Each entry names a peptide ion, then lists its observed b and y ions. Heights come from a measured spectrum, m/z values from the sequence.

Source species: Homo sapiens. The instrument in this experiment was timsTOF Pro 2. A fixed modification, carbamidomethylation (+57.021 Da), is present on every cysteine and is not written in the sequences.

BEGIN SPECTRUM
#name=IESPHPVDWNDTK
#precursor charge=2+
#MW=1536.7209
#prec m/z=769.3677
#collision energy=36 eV
mz  intensity  label
243.134  67  b2
248.160  60  y2
330.166  63  b3
363.187  24  y3
477.230  67  y4
564.278  100  b5
661.330  13  b6
663.310  90  y5
760.399  53  b7
778.337  87  y6
875.426  13  b8
877.405  33  y7
974.458  55  y8
1111.517  25  y9
1208.569  16  y10
1295.601  14  y11
1391.623  18  b12
END SPECTRUM

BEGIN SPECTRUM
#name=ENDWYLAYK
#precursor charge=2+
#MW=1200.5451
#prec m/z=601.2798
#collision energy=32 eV
mz  intensity  label
244.093  32  b2
310.176  45  y2
359.120  25  b3
381.213  59  y3
494.297  94  y4
545.199  7  b4
657.361  100  y5
708.262  6  b5
821.346  6  b6
843.440  26  y6
958.467  8  y7
1072.510  30  y8
END SPECTRUM

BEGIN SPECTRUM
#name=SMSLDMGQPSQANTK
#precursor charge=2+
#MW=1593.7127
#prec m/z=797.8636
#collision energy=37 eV
mz  intensity  label
219.080  24  b2
248.160  21  y2
306.112  12  b3
362.203  52  y3
419.196  30  b4
433.241  48  y4
534.223  49  b5
561.299  19  y5
648.331  24  y6
665.263  9  b6
722.285  22  b7
745.384  100  y7
850.343  10  b8
873.442  55  y8
930.464  76  y9
1176.531  21  y11
1376.647  22  y13
END SPECTRUM

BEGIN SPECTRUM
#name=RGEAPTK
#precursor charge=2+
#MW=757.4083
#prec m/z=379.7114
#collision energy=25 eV
mz  intensity  label
214.130  14  b2
248.160  29  y2
343.172  47  b3
345.213  39  y3
414.210  100  b4
416.250  33  y4
511.262  22  b5
602.314  39  y6
612.310  71  b6
END SPECTRUM

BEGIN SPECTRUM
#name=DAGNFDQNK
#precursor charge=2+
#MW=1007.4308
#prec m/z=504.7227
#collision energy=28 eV
mz  intensity  label
244.093  9  b3
261.156  75  y2
358.136  52  b4
389.214  71  y3
504.241  100  y4
505.204  29  b5
620.231  38  b6
651.310  89  y5
748.290  46  b7
765.353  45  y6
822.374  68  y7
893.411  22  y8
END SPECTRUM

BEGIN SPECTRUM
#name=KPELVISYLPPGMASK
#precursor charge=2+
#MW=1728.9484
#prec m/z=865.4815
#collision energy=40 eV
mz  intensity  label
355.198  31  b3
436.222  7  y4
468.282  18  b4
493.244  19  y5
567.350  52  b5
590.297  14  y6
680.434  22  b6
687.349  100  y7
767.466  12  b7
800.433  15  y8
930.529  15  b8
963.497  26  y9
1043.614  26  b9
1050.529  22  y10
1163.613  22  y11
END SPECTRUM

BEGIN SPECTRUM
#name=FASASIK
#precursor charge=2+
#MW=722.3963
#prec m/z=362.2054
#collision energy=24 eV
mz  intensity  label
219.113  19  b2
260.197  30  y2
306.145  22  b3
347.229  30  y3
418.266  57  y4
464.214  24  b5
505.298  100  y5
576.335  78  y6
END SPECTRUM

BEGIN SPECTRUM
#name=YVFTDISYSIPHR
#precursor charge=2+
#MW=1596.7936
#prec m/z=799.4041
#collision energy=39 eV
mz  intensity  label
263.139  50  b2
409.231  62  y3
410.207  16  b3
511.255  36  b4
522.315  24  y4
609.347  37  y5
626.282  23  b5
739.366  27  b6
772.410  31  y6
826.398  6  b7
859.442  100  y7
972.526  15  y8
1076.494  16  b9
1087.553  38  y9
1188.601  16  y10
1189.578  15  b10
1335.669  7  y11
END SPECTRUM

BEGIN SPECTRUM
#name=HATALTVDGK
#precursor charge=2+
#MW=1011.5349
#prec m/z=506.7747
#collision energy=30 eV
mz  intensity  label
204.134  26  y2
209.103  93  b2
310.151  60  b3
319.161  100  y3
381.188  90  b4
418.230  14  y4
494.272  48  b5
519.277  82  y5
595.320  41  b6
632.361  45  y6
694.388  13  b7
703.398  47  y7
804.446  85  y8
809.415  55  b8
866.437  43  b9
875.483  49  y9
END SPECTRUM